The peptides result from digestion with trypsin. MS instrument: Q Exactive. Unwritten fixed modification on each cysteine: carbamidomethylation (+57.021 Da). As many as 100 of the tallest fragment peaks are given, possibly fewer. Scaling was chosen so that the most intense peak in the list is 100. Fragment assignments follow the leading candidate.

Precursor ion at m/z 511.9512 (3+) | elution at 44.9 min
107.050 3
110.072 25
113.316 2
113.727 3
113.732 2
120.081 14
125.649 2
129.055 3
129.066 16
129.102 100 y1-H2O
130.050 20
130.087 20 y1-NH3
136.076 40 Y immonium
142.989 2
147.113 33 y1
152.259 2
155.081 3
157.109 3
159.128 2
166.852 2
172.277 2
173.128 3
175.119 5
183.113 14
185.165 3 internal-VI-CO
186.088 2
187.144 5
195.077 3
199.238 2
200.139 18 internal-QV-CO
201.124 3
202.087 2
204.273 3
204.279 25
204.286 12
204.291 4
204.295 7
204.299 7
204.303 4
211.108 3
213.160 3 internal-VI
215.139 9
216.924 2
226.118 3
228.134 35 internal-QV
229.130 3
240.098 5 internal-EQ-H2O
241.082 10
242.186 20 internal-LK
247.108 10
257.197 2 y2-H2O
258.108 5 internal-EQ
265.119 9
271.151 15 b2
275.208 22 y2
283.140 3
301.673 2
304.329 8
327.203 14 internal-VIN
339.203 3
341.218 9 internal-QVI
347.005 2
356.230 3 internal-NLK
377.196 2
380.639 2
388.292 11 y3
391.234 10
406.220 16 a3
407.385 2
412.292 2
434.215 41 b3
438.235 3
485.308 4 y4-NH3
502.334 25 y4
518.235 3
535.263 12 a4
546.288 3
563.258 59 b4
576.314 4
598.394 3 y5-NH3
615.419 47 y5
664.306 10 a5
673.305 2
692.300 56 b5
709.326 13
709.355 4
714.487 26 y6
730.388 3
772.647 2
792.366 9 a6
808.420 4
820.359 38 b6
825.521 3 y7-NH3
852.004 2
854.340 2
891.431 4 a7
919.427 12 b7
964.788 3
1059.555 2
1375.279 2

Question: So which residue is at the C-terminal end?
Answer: The residue is lysine (K).

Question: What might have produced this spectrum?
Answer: RNYEEQVINLKK (0.99)

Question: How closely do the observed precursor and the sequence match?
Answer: The theoretical m/z is 511.9510, which gives an error of +0.4 ppm.

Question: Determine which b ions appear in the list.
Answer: b2, b3, b4, b5, b6 and b7.

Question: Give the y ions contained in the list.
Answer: y1, y2, y3, y4, y5 and y6.